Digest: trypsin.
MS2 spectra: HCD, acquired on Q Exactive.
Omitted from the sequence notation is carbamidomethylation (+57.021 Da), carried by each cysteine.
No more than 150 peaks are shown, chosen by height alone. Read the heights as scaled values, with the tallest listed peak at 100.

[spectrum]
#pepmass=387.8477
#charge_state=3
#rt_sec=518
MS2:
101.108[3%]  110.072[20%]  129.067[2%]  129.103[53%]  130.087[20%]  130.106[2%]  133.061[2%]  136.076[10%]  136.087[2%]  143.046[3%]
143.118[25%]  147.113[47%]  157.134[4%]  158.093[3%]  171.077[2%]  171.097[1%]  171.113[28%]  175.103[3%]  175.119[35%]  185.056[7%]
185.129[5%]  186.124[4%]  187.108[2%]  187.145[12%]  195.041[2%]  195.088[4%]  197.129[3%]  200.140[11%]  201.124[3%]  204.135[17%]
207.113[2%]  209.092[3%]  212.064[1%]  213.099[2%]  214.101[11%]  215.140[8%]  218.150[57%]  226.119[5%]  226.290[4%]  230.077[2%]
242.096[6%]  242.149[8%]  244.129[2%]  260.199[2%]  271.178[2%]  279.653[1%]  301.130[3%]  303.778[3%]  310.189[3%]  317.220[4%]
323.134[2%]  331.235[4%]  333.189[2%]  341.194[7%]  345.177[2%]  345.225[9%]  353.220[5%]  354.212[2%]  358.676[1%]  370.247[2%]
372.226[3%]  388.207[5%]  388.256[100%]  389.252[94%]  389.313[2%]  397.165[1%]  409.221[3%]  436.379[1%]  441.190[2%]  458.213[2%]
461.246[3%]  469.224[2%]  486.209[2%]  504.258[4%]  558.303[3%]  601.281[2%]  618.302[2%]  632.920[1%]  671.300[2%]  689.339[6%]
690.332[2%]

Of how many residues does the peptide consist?
The peptide is 10 residues long.

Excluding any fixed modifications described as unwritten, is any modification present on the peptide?
No modification to report.

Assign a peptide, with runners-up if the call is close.
DNDKANYHGK [near certain]

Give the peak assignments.
y1 (147.113); y2 (204.135); y3 (341.194); y4 (504.258); y5 (618.302); y6 (689.339); y6 2+ (345.177); y7 2+ (409.221); b2 (230.077); y1-H2O (129.103); y1-NH3 (130.087); y2-H2O (186.124); y2-NH3 (187.108); y5-NH3 (601.281); b2-H2O (212.064); int. ANYH (486.209); imm(K) (101.108); imm(H) (110.072); imm(Y) (136.076); y1-H2O isotope (130.106)

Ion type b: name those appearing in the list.
b2.